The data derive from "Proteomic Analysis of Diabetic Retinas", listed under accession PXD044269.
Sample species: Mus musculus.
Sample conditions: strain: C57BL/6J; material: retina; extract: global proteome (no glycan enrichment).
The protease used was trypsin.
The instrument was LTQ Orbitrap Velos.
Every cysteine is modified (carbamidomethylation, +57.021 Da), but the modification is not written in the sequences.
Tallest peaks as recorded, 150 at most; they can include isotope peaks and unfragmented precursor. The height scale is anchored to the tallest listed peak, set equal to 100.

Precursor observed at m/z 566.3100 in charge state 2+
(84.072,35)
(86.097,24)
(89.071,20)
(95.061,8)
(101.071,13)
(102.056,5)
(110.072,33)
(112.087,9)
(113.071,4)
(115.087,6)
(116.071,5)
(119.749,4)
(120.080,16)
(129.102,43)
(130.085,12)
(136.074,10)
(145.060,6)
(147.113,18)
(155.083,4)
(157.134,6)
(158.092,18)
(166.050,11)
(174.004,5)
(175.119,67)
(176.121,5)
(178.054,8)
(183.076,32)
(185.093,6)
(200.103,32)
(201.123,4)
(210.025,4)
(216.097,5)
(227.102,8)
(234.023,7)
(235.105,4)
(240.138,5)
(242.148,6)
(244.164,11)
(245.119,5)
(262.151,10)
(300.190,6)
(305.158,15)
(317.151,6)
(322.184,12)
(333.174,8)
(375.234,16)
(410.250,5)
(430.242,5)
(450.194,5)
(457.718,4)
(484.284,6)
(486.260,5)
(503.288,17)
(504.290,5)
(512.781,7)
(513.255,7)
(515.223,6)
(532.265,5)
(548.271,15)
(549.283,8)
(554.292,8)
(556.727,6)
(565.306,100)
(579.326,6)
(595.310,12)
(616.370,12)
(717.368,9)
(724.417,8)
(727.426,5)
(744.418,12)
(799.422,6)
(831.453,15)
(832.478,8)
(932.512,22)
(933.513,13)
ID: AGALAASSQLSR
Est. probability: 0.90
Molecular formula: C46H82N16O17
Calculated mass: 1130.6044 Da
Cleavages seen: 5 of 11
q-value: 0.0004
Protein: GATA zinc finger domain containing 2A (Gatad2a, A0A1I7Q4G8)
Taxon: Mus musculus
Observed mass: 1130.605 Da
Order not fixed by the main ion series: A1-A3, L4-S8
Peak labels: imm(L/I) 86.097, a2+ 101.071, imm(R-NH3) 112.087, y1-NH3+ 158.092, y1+ 175.119, y1+ iso1 176.121, b3+ 200.103, internal GAL 242.148, y2+ 262.151, y3+ 375.234, y4+ 503.288, y4+ iso1 504.290, y9+ 932.512, y9+ iso1 933.513